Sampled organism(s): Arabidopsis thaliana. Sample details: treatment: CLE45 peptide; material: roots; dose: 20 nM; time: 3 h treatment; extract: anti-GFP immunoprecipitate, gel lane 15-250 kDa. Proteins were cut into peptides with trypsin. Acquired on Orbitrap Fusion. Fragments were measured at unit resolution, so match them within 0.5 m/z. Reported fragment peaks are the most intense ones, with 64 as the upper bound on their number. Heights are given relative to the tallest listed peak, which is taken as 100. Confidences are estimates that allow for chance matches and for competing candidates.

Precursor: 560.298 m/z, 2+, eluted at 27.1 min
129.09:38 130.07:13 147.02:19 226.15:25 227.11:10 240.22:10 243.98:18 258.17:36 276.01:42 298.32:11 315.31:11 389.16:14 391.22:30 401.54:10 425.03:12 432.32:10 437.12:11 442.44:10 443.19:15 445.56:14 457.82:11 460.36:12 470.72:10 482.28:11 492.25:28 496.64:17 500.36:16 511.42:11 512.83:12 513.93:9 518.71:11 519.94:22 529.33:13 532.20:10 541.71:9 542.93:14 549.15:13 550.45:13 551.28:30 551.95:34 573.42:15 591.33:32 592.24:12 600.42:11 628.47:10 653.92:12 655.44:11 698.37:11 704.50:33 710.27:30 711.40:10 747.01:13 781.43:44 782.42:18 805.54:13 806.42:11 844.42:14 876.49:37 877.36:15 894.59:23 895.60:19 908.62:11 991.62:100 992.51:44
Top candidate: KDATIVTDEK 0.99
Elemental formula: C47H82N12O19
Calculated mass: 1118.5819 Da
Intensity explained: 49%
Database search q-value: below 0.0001
Identified fragments: y9 991.62, y9 M+1 992.51, y2 276.01, y1-H2O 129.09, y8 876.49, y2-H2O 258.17, y6 704.50, y5 591.33, precursor-H2O^2 551.28, y3 391.22, y4 492.25, b2-H2O 226.15, y1 147.02, b2 243.98, y8 M+1 877.36, b8 844.42, b5 529.33, y7 805.54, y5 M+1 592.24, b3 315.31, b6 628.47